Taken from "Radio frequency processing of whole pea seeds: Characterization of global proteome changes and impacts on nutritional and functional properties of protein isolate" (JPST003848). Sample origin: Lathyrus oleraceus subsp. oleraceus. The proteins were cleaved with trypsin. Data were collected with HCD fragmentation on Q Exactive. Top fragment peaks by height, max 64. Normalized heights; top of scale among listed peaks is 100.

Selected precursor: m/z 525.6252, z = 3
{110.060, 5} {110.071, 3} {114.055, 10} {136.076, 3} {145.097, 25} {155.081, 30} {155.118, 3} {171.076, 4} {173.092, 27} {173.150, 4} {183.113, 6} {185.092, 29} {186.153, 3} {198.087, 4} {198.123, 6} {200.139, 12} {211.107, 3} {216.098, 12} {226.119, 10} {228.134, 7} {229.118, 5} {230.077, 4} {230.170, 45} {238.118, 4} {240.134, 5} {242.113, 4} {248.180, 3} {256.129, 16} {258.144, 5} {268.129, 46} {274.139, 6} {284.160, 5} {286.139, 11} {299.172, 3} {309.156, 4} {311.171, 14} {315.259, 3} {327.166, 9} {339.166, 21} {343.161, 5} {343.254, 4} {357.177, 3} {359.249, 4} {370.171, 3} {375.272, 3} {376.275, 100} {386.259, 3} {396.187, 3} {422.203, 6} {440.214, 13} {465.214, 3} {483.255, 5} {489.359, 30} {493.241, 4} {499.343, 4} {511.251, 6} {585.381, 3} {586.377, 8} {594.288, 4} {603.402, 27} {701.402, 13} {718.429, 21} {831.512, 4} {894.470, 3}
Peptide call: [Acetyl]-AATATATNLDNLK[TMT6plex]
Match confidence: very strong
Chemical formula: C64[13C]4H116N17[15N]O24; Monoisotopic mass: 1573.8514 Da; Precursor error: +1.5 ppm; Bond coverage: 9 of 12; Protein match: UTP--glucose-1-phosphate uridylyltransferase (KIW84_021447, A0A9D4Y9Y0); Location: 2-14; Neutral mass: 1573.854 Da
Matched peaks:
{110.060, 5}(unassigned) {110.071, 3}(unassigned) {114.055, 10}(b1) {136.076, 3}(unassigned) {145.097, 25}(internal-AT-CO) {155.081, 30}(internal-AT-H2O) {155.118, 3}(unassigned) {171.076, 4}(unassigned) {173.092, 27}(internal-AT) {173.150, 4}(unassigned) {183.113, 6}(unassigned) {185.092, 29}(b2) {186.153, 3}(unassigned) {198.087, 4}(internal-TN-H2O) {198.123, 6}(unassigned) {200.139, 12}(internal-NL-CO) {211.107, 3}(unassigned) {216.098, 12}(internal-TN) {226.119, 10}(unassigned) {228.134, 7}(internal-NL) {229.118, 5}(internal-LD) {230.077, 4}(internal-DN) {230.170, 45}(cleaved tag) {238.118, 4}(unassigned) {240.134, 5}(unassigned) {242.113, 4}(unassigned) {248.180, 3}(unassigned) {256.129, 16}(internal-TAT-H2O) {258.144, 5}(a3) {268.129, 46}(b3-H2O) {274.139, 6}(internal-TAT) {284.160, 5}(unassigned) {286.139, 11}(b3) {299.172, 3}(unassigned) {309.156, 4}(unassigned) {311.171, 14}(unassigned) {315.259, 3}(unassigned) {327.166, 9}(unassigned) {339.166, 21}(b4-H2O) {343.161, 5}(internal-NLD) {343.254, 4}(unassigned) {357.177, 3}(b4) {359.249, 4}(y1-NH3) {370.171, 3}(unassigned) {375.272, 3}(unassigned) {376.275, 100}(y1) {386.259, 3}(unassigned) {396.187, 3}(unassigned) {422.203, 6}(unassigned) {440.214, 13}(b5-H2O) {465.214, 3}(unassigned) {483.255, 5}(unassigned) {489.359, 30}(y2) {493.241, 4}(unassigned) {499.343, 4}(unassigned) {511.251, 6}(b6-H2O) {585.381, 3}(unassigned) {586.377, 8}(y3-NH3) {594.288, 4}(unassigned) {603.402, 27}(y3) {701.402, 13}(y4-NH3) {718.429, 21}(y4) {831.512, 4}(y5) {894.470, 3}(unassigned)